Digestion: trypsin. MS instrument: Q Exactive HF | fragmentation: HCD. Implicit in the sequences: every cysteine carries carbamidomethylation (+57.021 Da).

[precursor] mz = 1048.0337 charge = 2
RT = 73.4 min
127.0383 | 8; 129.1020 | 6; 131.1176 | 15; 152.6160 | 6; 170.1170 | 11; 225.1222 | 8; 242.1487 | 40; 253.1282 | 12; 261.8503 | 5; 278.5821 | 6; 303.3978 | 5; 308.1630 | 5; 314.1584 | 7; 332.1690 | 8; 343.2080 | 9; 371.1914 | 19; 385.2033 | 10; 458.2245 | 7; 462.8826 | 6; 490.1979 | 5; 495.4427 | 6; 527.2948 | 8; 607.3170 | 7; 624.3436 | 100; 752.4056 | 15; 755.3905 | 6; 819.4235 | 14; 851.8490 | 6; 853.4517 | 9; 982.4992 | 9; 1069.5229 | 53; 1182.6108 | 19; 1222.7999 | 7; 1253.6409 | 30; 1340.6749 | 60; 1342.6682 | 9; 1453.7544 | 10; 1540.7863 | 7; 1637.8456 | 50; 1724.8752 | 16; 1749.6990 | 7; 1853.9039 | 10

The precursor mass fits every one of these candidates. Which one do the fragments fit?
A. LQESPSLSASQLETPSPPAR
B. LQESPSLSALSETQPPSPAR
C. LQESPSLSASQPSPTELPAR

Final answer: B, LQESPSLSALSETQPPSPAR. How many b and y ions match? 16 for A, 20 for B and 14 for C.

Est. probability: 0.99
Ion assignments: 343.21 y3, 527.29 y5, 624.34 y6, 752.41 y7, 853.45 y8, 982.50 y9, 1069.52 y10, 1182.61 y11, 1253.64 y12, 1340.67 y13, 1453.75 y14, 1540.79 y15, 1637.85 y16, 819.42 y16++, 1724.88 y17, 1853.90 y18, 242.15 b2, 371.19 b3, 458.22 b4, 755.39 b7, 607.32 y6-NH3, 225.12 b2-NH3